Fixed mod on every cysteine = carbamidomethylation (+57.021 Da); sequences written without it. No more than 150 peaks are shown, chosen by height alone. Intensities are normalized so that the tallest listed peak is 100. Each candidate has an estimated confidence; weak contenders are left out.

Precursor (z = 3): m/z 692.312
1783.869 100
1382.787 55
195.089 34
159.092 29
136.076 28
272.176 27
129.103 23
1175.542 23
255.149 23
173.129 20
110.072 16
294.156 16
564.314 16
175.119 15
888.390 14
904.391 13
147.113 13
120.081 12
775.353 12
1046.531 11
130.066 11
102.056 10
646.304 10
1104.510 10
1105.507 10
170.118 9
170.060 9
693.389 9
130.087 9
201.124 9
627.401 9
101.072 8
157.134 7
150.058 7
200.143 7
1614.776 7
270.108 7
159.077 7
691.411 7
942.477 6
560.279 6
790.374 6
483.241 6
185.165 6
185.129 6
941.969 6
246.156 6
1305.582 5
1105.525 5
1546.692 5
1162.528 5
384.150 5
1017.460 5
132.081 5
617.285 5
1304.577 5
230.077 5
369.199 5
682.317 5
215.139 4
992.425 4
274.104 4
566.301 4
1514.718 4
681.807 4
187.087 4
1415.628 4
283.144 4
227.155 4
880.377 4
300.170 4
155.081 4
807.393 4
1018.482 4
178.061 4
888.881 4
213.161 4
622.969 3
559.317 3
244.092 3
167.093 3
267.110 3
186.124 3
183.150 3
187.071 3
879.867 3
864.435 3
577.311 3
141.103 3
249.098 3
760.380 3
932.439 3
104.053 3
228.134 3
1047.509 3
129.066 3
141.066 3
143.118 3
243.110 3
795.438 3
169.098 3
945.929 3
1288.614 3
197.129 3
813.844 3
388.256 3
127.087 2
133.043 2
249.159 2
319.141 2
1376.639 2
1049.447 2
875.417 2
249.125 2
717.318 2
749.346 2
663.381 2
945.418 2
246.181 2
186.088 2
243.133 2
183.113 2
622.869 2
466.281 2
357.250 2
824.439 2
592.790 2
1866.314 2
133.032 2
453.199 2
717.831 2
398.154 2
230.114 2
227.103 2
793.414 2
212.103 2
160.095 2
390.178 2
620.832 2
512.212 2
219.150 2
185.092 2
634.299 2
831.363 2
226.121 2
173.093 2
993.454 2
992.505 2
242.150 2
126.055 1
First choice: KGNAVEGDDAGDDNEPSSLGK [85%]
Modified residues: none
Calculated mass: 2073.9087 Da
Neutral mass: 2073.914 Da
Fragment annotation:
102.056  imm E
129.103  y1-H2O
130.087  y1-NH3
147.113  y1
169.098  b2-NH3
186.124  b2
272.176  a3
283.144  b3-NH3
300.170  b3
879.867  b18^2
888.390  y18^2
945.418  y19^2
1304.577  y13
1305.582  y13 iso1

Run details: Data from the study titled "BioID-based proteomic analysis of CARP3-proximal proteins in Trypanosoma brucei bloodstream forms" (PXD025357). Sample organism: Trypanosoma brucei. Recorded for this sample: material: cells; time: bloodstream form. Digestion protease: trypsin. The experiment used Q Exactive as its mass spectrometer. The software merged each recognised isotope cluster into one peak at charge 1.